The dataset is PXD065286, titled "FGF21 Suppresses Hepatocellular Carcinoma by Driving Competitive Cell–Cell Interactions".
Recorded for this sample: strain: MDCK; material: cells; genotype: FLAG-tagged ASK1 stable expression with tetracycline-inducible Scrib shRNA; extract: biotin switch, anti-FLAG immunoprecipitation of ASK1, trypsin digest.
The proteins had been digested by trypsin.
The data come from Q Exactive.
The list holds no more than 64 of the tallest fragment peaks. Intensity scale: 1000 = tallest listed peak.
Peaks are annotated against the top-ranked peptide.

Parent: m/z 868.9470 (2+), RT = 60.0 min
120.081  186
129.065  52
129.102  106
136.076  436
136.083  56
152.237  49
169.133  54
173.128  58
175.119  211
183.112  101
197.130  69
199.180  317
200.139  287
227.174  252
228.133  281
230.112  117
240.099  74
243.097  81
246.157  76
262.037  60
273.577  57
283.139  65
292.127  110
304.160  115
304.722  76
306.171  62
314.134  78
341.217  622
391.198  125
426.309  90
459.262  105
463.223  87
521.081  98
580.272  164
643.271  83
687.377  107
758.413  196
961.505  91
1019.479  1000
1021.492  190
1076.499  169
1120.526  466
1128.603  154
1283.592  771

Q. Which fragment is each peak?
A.
m/z 175.12: y1
m/z 304.16: y2
m/z 580.27: y4
m/z 1019.48: y8
m/z 1120.53: y9
m/z 1283.59: y10
m/z 227.17: b2
m/z 341.22: b3
m/z 199.18: a2
m/z 169.13: internal PV-CO
m/z 197.13: internal PV
m/z 200.14: internal LN-CO
m/z 228.13: internal LN
m/z 391.20: internal NLY
m/z 120.08: Imm-F
m/z 136.08: Imm-Y

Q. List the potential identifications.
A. ILNLYTPVNEFEER 0.99

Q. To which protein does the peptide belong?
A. Unconventional myosin-Vb (MYO5B, A0A8P0T007), residues 1800 to 1813.

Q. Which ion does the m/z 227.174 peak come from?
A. m/z 227.174 corresponds to b2, i.e. the first 2 residues (IL), charge 1+.

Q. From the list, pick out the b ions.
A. b2 and b3.